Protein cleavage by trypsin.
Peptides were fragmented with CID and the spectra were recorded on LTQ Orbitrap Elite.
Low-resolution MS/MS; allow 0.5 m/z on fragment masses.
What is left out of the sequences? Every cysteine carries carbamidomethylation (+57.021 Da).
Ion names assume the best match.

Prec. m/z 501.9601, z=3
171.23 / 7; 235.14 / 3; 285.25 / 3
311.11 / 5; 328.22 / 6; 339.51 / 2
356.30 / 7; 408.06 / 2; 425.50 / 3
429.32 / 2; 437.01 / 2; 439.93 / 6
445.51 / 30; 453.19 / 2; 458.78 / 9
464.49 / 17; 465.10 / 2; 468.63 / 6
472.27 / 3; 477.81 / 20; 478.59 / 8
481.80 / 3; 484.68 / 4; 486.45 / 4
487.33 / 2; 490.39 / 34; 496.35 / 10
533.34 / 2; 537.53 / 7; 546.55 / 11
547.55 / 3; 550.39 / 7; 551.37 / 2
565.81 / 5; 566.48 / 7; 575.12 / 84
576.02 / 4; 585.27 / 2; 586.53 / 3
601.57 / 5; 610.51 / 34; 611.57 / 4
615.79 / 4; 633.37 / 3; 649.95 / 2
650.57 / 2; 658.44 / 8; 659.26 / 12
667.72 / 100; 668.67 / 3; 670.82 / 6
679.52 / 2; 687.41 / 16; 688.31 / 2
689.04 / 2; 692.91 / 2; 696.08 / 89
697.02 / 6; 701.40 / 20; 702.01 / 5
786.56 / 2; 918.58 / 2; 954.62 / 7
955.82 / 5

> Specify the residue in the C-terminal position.
Lysine (K)

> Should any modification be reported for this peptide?
No, nothing to report.

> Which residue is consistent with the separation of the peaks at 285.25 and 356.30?
Difference 71.05, in line with alanine (A) (residue mass 71.04).

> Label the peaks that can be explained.
* 586.53 = y5
* 786.56 = y7
* 954.62 = y9
* 477.81 = y9^2
* 546.55 = y10^2
* 575.12 = y11^2
* 610.51 = y12^2
* 667.72 = y13^2
* 445.51 = y13^3
* 696.08 = y14^2
* 464.49 = y14^3
* 171.23 = b2
* 285.25 = b3
* 356.30 = b4
* 550.39 = b6
* 918.58 = b10
* 659.26 = y13-NH3^2
* 701.40 = b8-NH3
* 496.35 = parent-H2O^3
* 551.37 = b6 isotope

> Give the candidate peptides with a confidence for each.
{"LGNAGHPASIKPITK": 0.99}

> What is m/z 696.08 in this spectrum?
You are looking at y14^2 at m/z 696.08, which corresponds to the last 14 residues (GNAGHPASIKPITK), charge 2+.

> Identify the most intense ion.
For m/z 667.72, the assignment is y13^2: the last 13 residues (NAGHPASIKPITK), charge 2+.